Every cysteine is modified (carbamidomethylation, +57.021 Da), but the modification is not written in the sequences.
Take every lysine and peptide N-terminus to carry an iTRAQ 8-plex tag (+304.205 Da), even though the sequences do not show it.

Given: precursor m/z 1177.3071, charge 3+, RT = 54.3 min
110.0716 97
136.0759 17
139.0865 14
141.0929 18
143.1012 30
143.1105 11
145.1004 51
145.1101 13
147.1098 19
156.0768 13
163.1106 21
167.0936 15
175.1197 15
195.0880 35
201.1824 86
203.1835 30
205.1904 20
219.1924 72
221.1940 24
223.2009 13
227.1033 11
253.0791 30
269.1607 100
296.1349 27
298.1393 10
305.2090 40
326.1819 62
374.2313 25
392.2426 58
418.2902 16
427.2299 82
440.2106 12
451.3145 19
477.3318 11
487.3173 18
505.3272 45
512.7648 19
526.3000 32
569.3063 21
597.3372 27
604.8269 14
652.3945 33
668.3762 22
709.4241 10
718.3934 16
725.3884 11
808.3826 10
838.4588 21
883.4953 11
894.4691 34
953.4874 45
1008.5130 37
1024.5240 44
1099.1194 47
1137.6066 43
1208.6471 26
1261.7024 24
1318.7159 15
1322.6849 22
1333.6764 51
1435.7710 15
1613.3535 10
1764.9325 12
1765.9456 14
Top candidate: SIFGEDALANLSIEKPLDNPEAAVTGHI
ID confidence: very high
Elemental formula: C143[13C]14H253N39[15N]2O50
Calculated monoisotopic mass: 3528.8925 Da
Precursor error: +2.0 ppm
Bond coverage: 21 of 27
Organism: Penaeus vannamei
Order taken from the database: S12-E14, P16-D18, P20-E21, H27-I28
Ion assignments:
imm H: 110.0716
int. GH-CO: 167.0936
int. GH: 195.0880
int. PE: 227.1033
y2+: 269.1607
int. TGH: 296.1349
int. PEA: 298.1393
y3+: 326.1819
b1+: 392.2426
y4+: 427.2299
int. PLDN: 440.2106
a2+: 477.3318
b2-H2O+: 487.3173
b2+: 505.3272
y5+: 526.3000
y6+: 597.3372
b3+: 652.3945
y7+: 668.3762
b4+: 709.4241
b5+: 838.4588
y14++: 883.4953
y9+: 894.4691
b6+: 953.4874
y10+: 1008.5130
b7+: 1024.5240
b15++: 1099.1194
b8+: 1137.6066
b9+: 1208.6471
b18++: 1261.7024
b19++: 1318.7159
b10+: 1322.6849
y13+: 1333.6764
b11+: 1435.7710
b14+: 1764.9325
b14+ isotope: 1765.9456

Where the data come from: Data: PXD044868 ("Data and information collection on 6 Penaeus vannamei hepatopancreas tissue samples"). Material from Penaeus vannamei was analysed. Recorded for this sample: material: hepatopancreas; treatment: white spot syndrome virus infection; time: 12 h post infection. Proteolysis was carried out with trypsin. The spectra were recorded on Q Exactive HF.